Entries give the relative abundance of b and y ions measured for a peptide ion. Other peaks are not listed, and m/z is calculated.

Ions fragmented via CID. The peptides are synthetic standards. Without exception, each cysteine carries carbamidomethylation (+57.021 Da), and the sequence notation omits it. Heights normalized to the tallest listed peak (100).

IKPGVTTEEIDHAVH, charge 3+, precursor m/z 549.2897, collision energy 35
* 156.077 (6%) (y1)
* 170.123 (1%) (b3^2+)
* 232.124 (4%) (y4^2+)
* 242.186 (100%) (b2)
* 248.168 (1%) (b5^2+)
* 255.145 (4%) (y2)
* 289.638 (3%) (y5^2+)
* 326.182 (4%) (y3)
* 339.239 (1%) (b3)
* 346.180 (5%) (y6^2+)
* 349.216 (1%) (b7^2+)
* 396.261 (1%) (b4)
* 410.701 (8%) (y7^2+)
* 413.737 (1%) (b8^2+)
* 463.241 (20%) (y4)
* 475.222 (3%) (y8^2+)
* 478.258 (4%) (b9^2+)
* 495.329 (3%) (b5)
* 534.800 (5%) (b10^2+)
* 576.270 (14%) (y10^2+)
* 578.268 (15%) (y5)
* 592.314 (3%) (b11^2+)
* 596.377 (1%) (b6)
* 625.804 (15%) (y11^2+)
* 654.315 (24%) (y12^2+)
* 660.843 (4%) (b12^2+)
* 691.352 (8%) (y6)
* 696.362 (7%) (b13^2+)
* 697.424 (8%) (b7)
* 702.841 (32%) (y13^2+)
* 745.896 (62%) (b14^2+)
* 766.889 (10%) (y14^2+)
* 820.395 (8%) (y7)
* 826.467 (3%) (b8)
* 949.437 (4%) (y8)
* 955.509 (3%) (b9)
* 1050.485 (4%) (y9)
* 1068.594 (1%) (b10)
* 1151.533 (6%) (y10)
* 1183.620 (1%) (b11)
* 1250.601 (30%) (y11)
* 1307.623 (1%) (y12)

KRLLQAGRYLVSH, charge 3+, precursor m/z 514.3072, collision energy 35
* 156.077 (30%) (y1)
* 228.134 (1%) (y4^2+)
* 243.109 (17%) (y2)
* 256.189 (1%) (b4^2+)
* 285.203 (2%) (b2)
* 309.666 (1%) (y5^2+)
* 320.219 (1%) (b5^2+)
* 342.177 (5%) (y3)
* 355.737 (1%) (b6^2+)
* 384.248 (1%) (b7^2+)
* 387.716 (1%) (y6^2+)
* 398.287 (1%) (b3)
* 416.227 (1%) (y7^2+)
* 451.746 (3%) (y8^2+)
* 455.261 (3%) (y4)
* 462.299 (9%) (b8^2+)
* 515.775 (1%) (y9^2+)
* 543.830 (4%) (b9^2+)
* 572.317 (3%) (y10^2+)
* 600.372 (28%) (b10^2+)
* 618.325 (5%) (y5)
* 628.859 (16%) (y11^2+)
* 639.430 (3%) (b5)
* 649.906 (96%) (b11^2+)
* 693.422 (100%) (b12^2+)
* 706.910 (14%) (y12^2+)
* 710.467 (1%) (b6)
* 767.489 (1%) (b7)
* 774.426 (1%) (y6)
* 831.447 (2%) (y7)
* 902.484 (1%) (y8)
* 923.590 (1%) (b8)
* 1030.543 (1%) (y9)
* 1086.653 (1%) (b9)
* 1143.627 (1%) (y10)
* 1199.737 (1%) (b10)
* 1256.711 (1%) (y11)

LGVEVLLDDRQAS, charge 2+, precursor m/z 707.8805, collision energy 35
* 270.181 (6%) (b3)
* 305.146 (4%) (y3)
* 346.154 (1%) (y6^2+)
* 399.224 (13%) (b4)
* 459.238 (1%) (y8^2+)
* 461.247 (13%) (y4)
* 498.292 (29%) (b5)
* 555.811 (4%) (b10^2+)
* 573.293 (3%) (y10^2+)
* 576.274 (65%) (y5)
* 611.376 (60%) (b6)
* 619.841 (31%) (b11^2+)
* 622.828 (7%) (y11^2+)
* 651.338 (38%) (y12^2+)
* 655.359 (90%) (b12^2+)
* 691.301 (100%) (y6)
* 724.460 (29%) (b7)
* 804.385 (94%) (y7)
* 839.487 (36%) (b8)
* 917.469 (80%) (y8)
* 954.514 (5%) (b9)
* 1016.537 (25%) (y9)
* 1110.615 (28%) (b10)
* 1145.580 (12%) (y10)
* 1238.674 (3%) (b11)
* 1244.648 (1%) (y11)
* 1301.670 (1%) (y12)
* 1309.711 (1%) (b12)

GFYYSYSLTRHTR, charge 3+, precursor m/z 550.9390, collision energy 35
* 175.119 (1%) (y1)
* 205.097 (6%) (b2)
* 207.116 (1%) (y3^2+)
* 276.167 (1%) (y2)
* 285.167 (1%) (y4^2+)
* 335.691 (1%) (y5^2+)
* 368.160 (8%) (b3)
* 392.233 (1%) (y6^2+)
* 413.226 (2%) (y3)
* 435.749 (3%) (y7^2+)
* 517.281 (8%) (y8^2+)
* 531.224 (2%) (b4)
* 560.797 (27%) (y9^2+)
* 569.327 (1%) (y4)
* 618.256 (1%) (b5)
* 642.328 (59%) (y10^2+)
* 670.374 (1%) (y5)
* 688.325 (1%) (b11^2+)
* 723.860 (100%) (y11^2+)
* 738.849 (1%) (b12^2+)
* 781.319 (1%) (b6)
* 783.458 (1%) (y6)
* 797.394 (2%) (y12^2+)
* 868.351 (1%) (b7)
* 870.490 (1%) (y7)
* 981.435 (1%) (b8)
* 1082.483 (1%) (b9)

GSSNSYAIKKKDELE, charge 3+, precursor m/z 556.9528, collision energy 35
* 232.093 (1%) (b3)
* 261.145 (1%) (y2)
* 317.158 (1%) (y5^2+)
* 346.136 (1%) (b4)
* 381.206 (1%) (y6^2+)
* 390.187 (1%) (y3)
* 433.168 (1%) (b5)
* 445.253 (3%) (y7^2+)
* 505.214 (1%) (y4)
* 518.775 (1%) (b10^2+)
* 537.314 (2%) (y9^2+)
* 582.822 (1%) (b11^2+)
* 596.231 (1%) (b6)
* 618.845 (8%) (y10^2+)
* 633.309 (2%) (y5)
* 640.336 (1%) (b12^2+)
* 662.361 (20%) (y11^2+)
* 667.268 (1%) (b7)
* 704.857 (2%) (b13^2+)
* 719.383 (40%) (y12^2+)
* 762.899 (100%) (y13^2+)
* 780.352 (1%) (b8)
* 806.415 (1%) (y14^2+)
* 889.499 (1%) (y7)
* 908.447 (1%) (b9)
* 1002.583 (1%) (y8)
* 1036.542 (1%) (b10)
* 1073.620 (1%) (y9)
* 1164.637 (1%) (b11)
* 1236.683 (1%) (y10)
* 1323.715 (1%) (y11)

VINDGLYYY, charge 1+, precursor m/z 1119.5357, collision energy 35
* 327.203 (1%) (b3)
* 345.145 (1%) (y2)
* 442.230 (4%) (b4)
* 499.251 (9%) (b5)
* 508.208 (3%) (y3)
* 612.335 (32%) (b6)
* 621.292 (1%) (y4)
* 678.313 (4%) (y5)
* 775.398 (76%) (b7)
* 793.340 (5%) (y6)
* 907.383 (21%) (y7)
* 938.462 (100%) (b8)
* 1020.467 (1%) (y8)

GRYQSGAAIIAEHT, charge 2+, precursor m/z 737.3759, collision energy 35
* 214.130 (1%) (b2)
* 257.124 (9%) (y2)
* 377.193 (1%) (b3)
* 386.167 (4%) (y3)
* 396.193 (2%) (b8^2+)
* 413.227 (1%) (y8^2+)
* 452.735 (4%) (b9^2+)
* 457.204 (11%) (y4)
* 485.254 (1%) (y10^2+)
* 505.252 (3%) (b4)
* 509.277 (4%) (b10^2+)
* 544.796 (3%) (b11^2+)
* 549.283 (1%) (y11^2+)
* 570.288 (17%) (y5)
* 592.284 (2%) (b5)
* 609.317 (3%) (b12^2+)
* 649.305 (2%) (b6)
* 677.847 (100%) (b13^2+)
* 683.372 (5%) (y6)
* 708.865 (1%) (y13^2+)
* 720.342 (16%) (b7)
* 754.409 (4%) (y7)
* 791.379 (10%) (b8)
* 825.446 (1%) (y8)
* 882.468 (1%) (y9)
* 904.464 (32%) (b9)
* 969.500 (3%) (y10)
* 1017.548 (42%) (b10)
* 1088.585 (28%) (b11)
* 1097.559 (1%) (y11)
* 1217.627 (85%) (b12)
* 1260.622 (2%) (y12)
* 1354.686 (1%) (b13)

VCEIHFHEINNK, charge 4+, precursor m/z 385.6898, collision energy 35
* 131.081 (1%) (y2^2+)
* 147.113 (1%) (y1)
* 188.103 (1%) (y3^2+)
* 244.645 (1%) (y4^2+)
* 252.133 (1%) (y6^3+)
* 260.106 (2%) (b2)
* 261.156 (1%) (y2)
* 301.156 (1%) (y7^3+)
* 308.478 (1%) (b7^3+)
* 309.166 (1%) (y5^2+)
* 320.150 (1%) (b5^2+)
* 346.842 (2%) (y8^3+)
* 351.492 (3%) (b8^3+)
* 375.199 (4%) (y3)
* 377.696 (2%) (y6^2+)
* 389.149 (1%) (b3)
* 389.187 (1%) (b9^3+)
* 393.684 (1%) (b6^2+)
* 427.551 (4%) (y10^3+)
* 451.230 (6%) (y7^2+)
* 462.213 (4%) (b7^2+)
* 480.894 (100%) (y11^3+)
* 488.283 (2%) (y4)
* 502.233 (1%) (b4)
* 519.759 (3%) (y8^2+)
* 526.735 (5%) (b8^2+)
* 576.301 (5%) (y9^2+)
* 583.277 (1%) (b9^2+)
* 617.325 (2%) (y5)
* 639.292 (1%) (b5)
* 640.298 (3%) (b10^2+)
* 640.823 (3%) (y10^2+)
* 720.838 (1%) (y11^2+)
* 754.384 (1%) (y6)
* 786.360 (1%) (b6)
* 901.453 (1%) (y7)
* 923.419 (1%) (b7)
* 1052.462 (1%) (b8)

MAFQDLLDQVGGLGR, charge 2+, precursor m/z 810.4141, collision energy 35
* 232.140 (4%) (y2)
* 345.224 (4%) (y3)
* 350.153 (3%) (b3)
* 401.214 (1%) (y8^2+)
* 402.246 (11%) (y4)
* 459.267 (53%) (y5)
* 478.212 (4%) (b4)
* 514.298 (1%) (y10^2+)
* 558.336 (18%) (y6)
* 571.812 (1%) (y11^2+)
* 593.239 (7%) (b5)
* 686.394 (17%) (y7)
* 706.323 (12%) (b6)
* 709.375 (15%) (y13^2+)
* 744.894 (5%) (y14^2+)
* 801.421 (100%) (y8)
* 819.407 (5%) (b7)
* 914.505 (29%) (y9)
* 934.434 (10%) (b8)
* 1027.589 (11%) (y10)
* 1062.492 (12%) (b9)
* 1142.616 (16%) (y11)
* 1161.561 (29%) (b10)
* 1218.582 (11%) (b11)
* 1270.675 (7%) (y12)
* 1275.604 (5%) (b12)
* 1388.688 (18%) (b13)
* 1417.743 (1%) (y13)
* 1445.709 (3%) (b14)
* 1488.781 (1%) (y14)

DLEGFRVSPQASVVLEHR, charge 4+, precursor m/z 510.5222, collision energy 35
* 175.119 (3%) (y1)
* 185.440 (4%) (y4^3+)
* 218.462 (1%) (y5^3+)
* 221.114 (1%) (y3^2+)
* 229.118 (100%) (b2)
* 251.485 (2%) (y6^3+)
* 277.656 (3%) (y4^2+)
* 280.496 (1%) (y7^3+)
* 304.175 (2%) (y8^3+)
* 312.178 (12%) (y2)
* 327.190 (5%) (y5^2+)
* 346.861 (2%) (y9^3+)
* 358.161 (32%) (b3)
* 359.680 (10%) (b6^2+)
* 376.724 (4%) (y6^2+)
* 379.212 (39%) (y10^3+)
* 408.223 (10%) (y11^3+)
* 409.214 (12%) (b7^2+)
* 415.182 (7%) (b4)
* 420.240 (6%) (y7^2+)
* 441.220 (9%) (y3)
* 441.246 (9%) (y12^3+)
* 452.730 (27%) (b8^2+)
* 455.759 (10%) (y8^2+)
* 493.279 (38%) (y13^3+)
* 501.256 (60%) (b9^2+)
* 519.788 (4%) (y9^2+)
* 542.302 (53%) (y14^3+)
* 554.305 (10%) (y4)
* 565.285 (5%) (b10^2+)
* 568.315 (66%) (y10^2+)
* 600.804 (7%) (b11^2+)
* 611.831 (17%) (y11^2+)
* 642.018 (40%) (y17^3+)
* 644.320 (6%) (b12^2+)
* 653.373 (14%) (y5)
* 661.365 (18%) (y12^2+)
* 693.854 (5%) (b13^2+)
* 718.352 (3%) (b6)
* 739.415 (2%) (y13^2+)
* 743.388 (5%) (b14^2+)
* 752.441 (2%) (y6)
* 817.420 (5%) (b7)
* 839.473 (4%) (y7)
* 841.460 (1%) (y15^2+)
* 864.452 (1%) (b16^2+)
* 904.452 (5%) (b8)
* 910.510 (1%) (y8)
* 962.524 (1%) (y17^2+)
* 1001.505 (1%) (b9)
* 1129.564 (1%) (b10)
* 1386.701 (1%) (b13)

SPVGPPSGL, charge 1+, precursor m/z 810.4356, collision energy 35
* 276.155 (1%) (y3)
* 284.160 (1%) (b3)
* 341.182 (1%) (b4)
* 373.208 (15%) (y4)
* 438.235 (4%) (b5)
* 470.261 (100%) (y5)
* 527.282 (88%) (y6)
* 535.287 (2%) (b6)
* 622.320 (11%) (b7)
* 626.351 (14%) (y7)
* 679.341 (12%) (b8)
* 723.404 (8%) (y8)